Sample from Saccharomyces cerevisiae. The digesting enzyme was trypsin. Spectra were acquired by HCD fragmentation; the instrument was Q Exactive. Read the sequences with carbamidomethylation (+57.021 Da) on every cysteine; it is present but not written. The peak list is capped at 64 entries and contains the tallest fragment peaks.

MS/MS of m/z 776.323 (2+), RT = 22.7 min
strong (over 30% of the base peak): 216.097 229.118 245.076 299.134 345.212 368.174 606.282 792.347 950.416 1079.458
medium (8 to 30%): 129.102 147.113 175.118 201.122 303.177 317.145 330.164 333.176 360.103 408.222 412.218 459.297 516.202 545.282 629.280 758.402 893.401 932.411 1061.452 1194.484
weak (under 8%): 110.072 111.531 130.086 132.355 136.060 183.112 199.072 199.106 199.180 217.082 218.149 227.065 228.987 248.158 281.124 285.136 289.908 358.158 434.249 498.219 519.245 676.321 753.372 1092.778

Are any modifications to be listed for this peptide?
No.

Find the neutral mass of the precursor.
The expression (m/z − 1.00728) × 2 evaluates to 1550.631 Da.

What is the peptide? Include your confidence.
{"LDEDEGTGESSEQR": "99%"}

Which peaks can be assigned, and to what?
  175.12 y1
  199.07 internal-ES-H2O
  201.12 a2
  216.10 internal-GTG
  217.08 internal-ES
  227.07 internal-DE-H2O
  229.12 b2
  245.08 internal-DE
  303.18 y2
  330.16 a3
  358.16 b3
  360.10 internal-DED
  606.28 y5
  792.35 y7
  893.40 y8
  932.41 y9-H2O
  950.42 y9
  1061.45 y10-H2O
  1079.46 y10
  1194.48 y11

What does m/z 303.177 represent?
m/z 303.177 is due to y2, that is, the last 2 residues (QR), charge 1+.